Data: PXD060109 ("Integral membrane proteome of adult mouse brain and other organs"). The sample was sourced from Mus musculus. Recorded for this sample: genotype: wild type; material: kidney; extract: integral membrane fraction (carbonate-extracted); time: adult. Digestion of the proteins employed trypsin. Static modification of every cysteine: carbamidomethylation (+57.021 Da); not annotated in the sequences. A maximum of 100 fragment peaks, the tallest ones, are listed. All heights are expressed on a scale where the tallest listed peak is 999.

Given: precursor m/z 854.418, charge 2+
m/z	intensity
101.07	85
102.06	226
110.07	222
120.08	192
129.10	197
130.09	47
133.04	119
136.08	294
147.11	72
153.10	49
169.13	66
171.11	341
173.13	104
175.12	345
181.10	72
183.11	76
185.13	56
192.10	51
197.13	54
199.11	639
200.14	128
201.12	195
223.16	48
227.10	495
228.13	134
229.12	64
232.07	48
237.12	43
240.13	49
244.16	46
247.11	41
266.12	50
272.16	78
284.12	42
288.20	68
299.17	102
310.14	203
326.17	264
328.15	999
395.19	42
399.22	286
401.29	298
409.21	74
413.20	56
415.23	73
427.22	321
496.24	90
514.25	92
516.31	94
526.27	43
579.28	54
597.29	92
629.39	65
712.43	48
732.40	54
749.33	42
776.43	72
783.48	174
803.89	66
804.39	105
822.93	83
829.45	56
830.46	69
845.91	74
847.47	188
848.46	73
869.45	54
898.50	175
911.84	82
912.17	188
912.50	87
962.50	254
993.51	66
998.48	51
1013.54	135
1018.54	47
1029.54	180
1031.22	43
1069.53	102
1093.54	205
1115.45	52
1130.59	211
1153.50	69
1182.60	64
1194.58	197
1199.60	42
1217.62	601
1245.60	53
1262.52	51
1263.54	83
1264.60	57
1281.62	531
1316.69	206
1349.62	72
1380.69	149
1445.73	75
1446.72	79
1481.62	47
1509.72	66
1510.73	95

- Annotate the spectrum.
  175.12 [y1], 288.20 [y2], 401.29 [y3], 516.31 [y4], 629.39 [y5], 776.43 [y6], 847.47 [y7], 962.50 [y8], 1093.54 [y9], 1194.58 [y10], 1281.62 [y11], 1380.69 [y12], 1509.72 [y13], 803.89 [y14²⁺], 199.11 [b2], 328.15 [b3], 427.22 [b4], 514.25 [b5], 712.43 [y6-CH4SO], 783.48 [y7-CH4SO], 829.45 [y7-H2O], 415.23 [y7-H2O²⁺], 898.50 [y8-CH4SO], 1029.54 [y9-CH4SO], 1130.59 [y10-CH4SO], 1217.62 [y11-CH4SO], 1264.60 [y11-NH3], 1316.69 [y12-CH4SO], 1445.73 [y13-CH4SO], 181.10 [b2-H2O], 310.14 [b3-H2O], 409.21 [b4-H2O], 496.24 [b5-H2O], 597.29 [b6-H2O], 171.11 [a2], 399.22 [a4], 845.91 [prec-NH3²⁺], 201.12 [int EV-CO], 227.10 [int PE], 229.12 [int EV], 326.17 [int PEV], 413.20 [int PEVS], 102.06 [Imm-E], 804.39 [y14²⁺ M+1], 1446.72 [y13-CH4SO M+1], 1510.73 [y13 M+1]

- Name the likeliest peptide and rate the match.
  TPEVSTMDAM[Oxidation]LDLIR [secure, 99%]

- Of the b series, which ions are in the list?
  b2, b3, b4 and b5.

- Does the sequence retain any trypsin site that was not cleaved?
  The peptide contains none.

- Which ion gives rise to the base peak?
  m/z 328.15 corresponds to b3, i.e. the first 3 residues (TPE), charge 1+.

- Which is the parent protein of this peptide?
  Excitatory amino acid transporter 3 (Slc1a1, P51906), residues 133 to 147.